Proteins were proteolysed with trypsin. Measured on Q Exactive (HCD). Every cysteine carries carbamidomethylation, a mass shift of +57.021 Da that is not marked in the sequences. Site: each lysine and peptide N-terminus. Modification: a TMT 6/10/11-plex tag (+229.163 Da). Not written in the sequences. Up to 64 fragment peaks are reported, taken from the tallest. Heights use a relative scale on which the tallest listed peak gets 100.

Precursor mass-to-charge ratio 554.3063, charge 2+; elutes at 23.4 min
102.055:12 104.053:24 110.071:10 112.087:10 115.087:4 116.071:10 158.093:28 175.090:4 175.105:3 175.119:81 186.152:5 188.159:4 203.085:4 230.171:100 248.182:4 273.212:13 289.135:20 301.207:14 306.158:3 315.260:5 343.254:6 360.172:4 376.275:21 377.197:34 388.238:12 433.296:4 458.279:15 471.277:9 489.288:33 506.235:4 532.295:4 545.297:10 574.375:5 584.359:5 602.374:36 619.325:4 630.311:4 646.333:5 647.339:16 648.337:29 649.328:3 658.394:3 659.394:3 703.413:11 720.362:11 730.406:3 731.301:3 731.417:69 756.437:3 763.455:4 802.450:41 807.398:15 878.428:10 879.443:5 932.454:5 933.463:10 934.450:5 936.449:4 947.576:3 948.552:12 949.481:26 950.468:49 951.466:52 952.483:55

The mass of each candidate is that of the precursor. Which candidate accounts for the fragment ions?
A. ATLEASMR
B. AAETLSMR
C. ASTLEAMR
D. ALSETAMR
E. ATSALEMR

ASTLEAMR, candidate C.

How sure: 99%
Peaks accounted for: 175.12 y1; 306.16 y2; 377.20 y3; 506.24 y4; 619.33 y5; 720.36 y6; 807.40 y7; 301.21 b1; 388.24 b2; 489.29 b3; 602.37 b4; 731.42 b5; 802.45 b6; 158.09 y1-NH3; 289.14 y2-NH3; 360.17 y3-NH3; 471.28 b3-H2O; 584.36 b4-H2O; 273.21 a1; 574.38 a4; 703.41 a5; 545.30 p-H2O++; 175.09 internal-AM-CO; 203.09 internal-AM; 102.06 immonium E; 104.05 immonium M; 112.09 immonium R-NH3; 230.17 intact tag